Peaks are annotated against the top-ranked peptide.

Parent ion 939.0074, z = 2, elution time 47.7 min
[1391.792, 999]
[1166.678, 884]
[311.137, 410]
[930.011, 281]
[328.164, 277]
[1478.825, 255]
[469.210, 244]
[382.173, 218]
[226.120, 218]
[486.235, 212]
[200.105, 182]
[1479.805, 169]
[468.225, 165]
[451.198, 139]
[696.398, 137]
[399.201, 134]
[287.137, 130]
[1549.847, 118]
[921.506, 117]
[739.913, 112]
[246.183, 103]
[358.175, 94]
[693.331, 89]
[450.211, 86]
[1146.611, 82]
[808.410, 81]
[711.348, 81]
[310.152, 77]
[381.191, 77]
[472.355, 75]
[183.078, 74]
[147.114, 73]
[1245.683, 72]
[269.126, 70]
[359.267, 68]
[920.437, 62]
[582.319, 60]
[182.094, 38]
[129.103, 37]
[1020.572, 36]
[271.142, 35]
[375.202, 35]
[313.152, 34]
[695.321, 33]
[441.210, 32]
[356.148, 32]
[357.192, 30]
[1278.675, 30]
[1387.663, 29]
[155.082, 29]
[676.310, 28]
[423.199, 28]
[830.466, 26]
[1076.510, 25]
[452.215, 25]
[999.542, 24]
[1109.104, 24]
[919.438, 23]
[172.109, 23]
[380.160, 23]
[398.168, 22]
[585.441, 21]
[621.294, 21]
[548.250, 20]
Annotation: y_12+ = 1391.792 | y_10+ = 1166.678 | b_3-NH3+ = 311.137 | prec-H2O++ = 930.011 | b_3+ = 328.164 | y_13+ = 1478.825 | b_5-NH3+ = 469.210 | b_4-NH3+ = 382.173 | internal PQ = 226.120 | b_5+ = 486.235 | b_2+ = 200.105 | b_5-H2O+ = 468.225 | y_12++ = 696.398 | b_4+ = 399.201 | internal QAS = 287.137 | y_14+ = 1549.847 | y_13++ = 739.913 | y_2+ = 246.183 | internal AQAS = 358.175 | b_7-H2O+ = 693.331 | b_8+ = 808.410 | b_7+ = 711.348 | b_3-H2O+ = 310.152 | b_4-H2O+ = 381.191 | y_4+ = 472.355 | b_2-NH3+ = 183.078 | y_1+ = 147.114 | internal QAS-H2O = 269.126 | y_3+ = 359.267 | internal PEELL = 582.319 | b_2-H2O+ = 182.094 | y_1-H2O+ = 129.103 | internal AQA = 271.142 | internal SPQ = 313.152 | internal EPE = 356.148 | b_13-H2O+ = 1387.663 | y_15-H2O++ = 830.466 | internal PQPE = 452.215 | b_9-H2O+ = 919.438 | a_2+ = 172.109 | y_5+ = 585.441
Potential peptides:
1) QAQASPQPEPEELLIVK [confident]
Mods: none
Monoisotopic mass: 1875.9942 Da
Precursor error: +3.2 ppm
Cleavages seen: 11 of 16
Source protein: Zinc finger and SCAN domain-containing protein 20 (ZSCAN20, P17040)
Location: 8-24
Species: Homo sapiens
Order not shown by the fragments: Q1-A2, P6-Q7, E9-E12

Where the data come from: The sample analysed here came from Homo sapiens. Spectra were acquired by HCD fragmentation.